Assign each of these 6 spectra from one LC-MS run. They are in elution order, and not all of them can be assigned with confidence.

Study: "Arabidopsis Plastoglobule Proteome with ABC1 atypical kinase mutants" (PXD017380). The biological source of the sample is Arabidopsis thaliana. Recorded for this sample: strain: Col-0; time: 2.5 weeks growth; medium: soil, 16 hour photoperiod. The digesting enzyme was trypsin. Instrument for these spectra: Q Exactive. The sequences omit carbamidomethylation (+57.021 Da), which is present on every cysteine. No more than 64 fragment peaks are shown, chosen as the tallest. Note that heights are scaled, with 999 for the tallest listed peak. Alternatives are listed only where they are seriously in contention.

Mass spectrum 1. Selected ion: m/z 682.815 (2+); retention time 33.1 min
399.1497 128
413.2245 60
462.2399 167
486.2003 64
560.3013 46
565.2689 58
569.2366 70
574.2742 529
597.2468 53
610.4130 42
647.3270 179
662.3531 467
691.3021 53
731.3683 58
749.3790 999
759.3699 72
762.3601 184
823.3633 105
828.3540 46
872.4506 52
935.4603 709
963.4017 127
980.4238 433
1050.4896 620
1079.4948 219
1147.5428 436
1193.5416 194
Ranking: no confident match

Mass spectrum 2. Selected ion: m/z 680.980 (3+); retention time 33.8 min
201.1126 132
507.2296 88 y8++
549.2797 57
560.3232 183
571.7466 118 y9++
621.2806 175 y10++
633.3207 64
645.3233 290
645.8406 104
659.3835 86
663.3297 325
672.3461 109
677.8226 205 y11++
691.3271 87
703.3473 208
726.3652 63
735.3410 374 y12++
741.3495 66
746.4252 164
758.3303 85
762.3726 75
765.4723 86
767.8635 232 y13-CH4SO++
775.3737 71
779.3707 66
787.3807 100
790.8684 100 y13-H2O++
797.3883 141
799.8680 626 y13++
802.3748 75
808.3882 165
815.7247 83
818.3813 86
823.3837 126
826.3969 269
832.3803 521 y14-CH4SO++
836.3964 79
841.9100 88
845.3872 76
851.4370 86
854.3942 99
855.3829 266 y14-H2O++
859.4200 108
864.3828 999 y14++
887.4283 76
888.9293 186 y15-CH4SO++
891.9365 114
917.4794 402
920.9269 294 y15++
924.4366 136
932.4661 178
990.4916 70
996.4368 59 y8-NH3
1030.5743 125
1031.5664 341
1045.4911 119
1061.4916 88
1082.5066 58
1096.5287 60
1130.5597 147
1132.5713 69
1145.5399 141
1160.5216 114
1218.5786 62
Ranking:
- EAIEEDLVEGYREM[Oxidation]DAR, secure
Bonds covered: 8 of 16; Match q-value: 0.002

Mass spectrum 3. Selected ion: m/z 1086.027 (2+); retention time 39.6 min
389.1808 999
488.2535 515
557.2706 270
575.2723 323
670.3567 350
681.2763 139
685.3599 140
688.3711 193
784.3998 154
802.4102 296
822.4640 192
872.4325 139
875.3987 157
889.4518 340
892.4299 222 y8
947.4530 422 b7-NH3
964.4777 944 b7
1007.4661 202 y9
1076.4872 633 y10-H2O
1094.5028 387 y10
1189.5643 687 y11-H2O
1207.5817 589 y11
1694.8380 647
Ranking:
- [Acetyl]-M[Oxidation]LQCIFLISDSGEVMLEK, outside chance
- [Acetyl]-M[Oxidation]LQCIFLLSDSGEVMLEK, outside chance
The sequence fits with Ile and with Leu.

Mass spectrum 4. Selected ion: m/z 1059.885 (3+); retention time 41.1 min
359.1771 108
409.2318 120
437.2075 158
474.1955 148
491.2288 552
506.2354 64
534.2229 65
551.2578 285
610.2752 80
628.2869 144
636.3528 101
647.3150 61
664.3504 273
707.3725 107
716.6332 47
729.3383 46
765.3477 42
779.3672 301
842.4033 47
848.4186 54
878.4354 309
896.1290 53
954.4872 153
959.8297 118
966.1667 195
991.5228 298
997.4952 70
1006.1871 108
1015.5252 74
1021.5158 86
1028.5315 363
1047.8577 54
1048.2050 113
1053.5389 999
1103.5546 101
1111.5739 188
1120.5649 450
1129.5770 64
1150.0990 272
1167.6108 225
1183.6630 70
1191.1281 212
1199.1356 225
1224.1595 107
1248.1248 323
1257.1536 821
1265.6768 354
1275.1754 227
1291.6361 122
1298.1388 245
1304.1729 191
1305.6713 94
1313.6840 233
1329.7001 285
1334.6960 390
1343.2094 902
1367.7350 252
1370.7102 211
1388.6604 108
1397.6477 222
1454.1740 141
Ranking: unidentified

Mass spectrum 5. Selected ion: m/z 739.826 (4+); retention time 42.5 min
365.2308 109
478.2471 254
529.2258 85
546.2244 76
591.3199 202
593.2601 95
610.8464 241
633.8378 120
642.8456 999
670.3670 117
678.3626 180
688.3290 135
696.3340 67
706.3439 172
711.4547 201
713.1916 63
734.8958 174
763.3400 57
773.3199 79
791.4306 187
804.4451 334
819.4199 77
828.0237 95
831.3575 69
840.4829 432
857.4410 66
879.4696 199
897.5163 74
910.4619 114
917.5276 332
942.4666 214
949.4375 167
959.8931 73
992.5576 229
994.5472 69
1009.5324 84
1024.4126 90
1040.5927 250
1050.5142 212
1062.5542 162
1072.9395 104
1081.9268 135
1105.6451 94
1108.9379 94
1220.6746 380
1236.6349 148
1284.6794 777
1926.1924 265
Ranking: no peptide assigned

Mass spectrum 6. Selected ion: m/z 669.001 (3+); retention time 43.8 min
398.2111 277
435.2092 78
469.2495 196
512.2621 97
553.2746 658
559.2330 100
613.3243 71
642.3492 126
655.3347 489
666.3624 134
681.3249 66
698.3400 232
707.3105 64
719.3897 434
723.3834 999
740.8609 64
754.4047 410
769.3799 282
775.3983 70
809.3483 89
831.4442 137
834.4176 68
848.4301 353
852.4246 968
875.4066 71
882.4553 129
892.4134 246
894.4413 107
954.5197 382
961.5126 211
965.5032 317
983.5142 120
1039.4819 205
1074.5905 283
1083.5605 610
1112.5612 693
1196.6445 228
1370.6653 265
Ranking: unidentified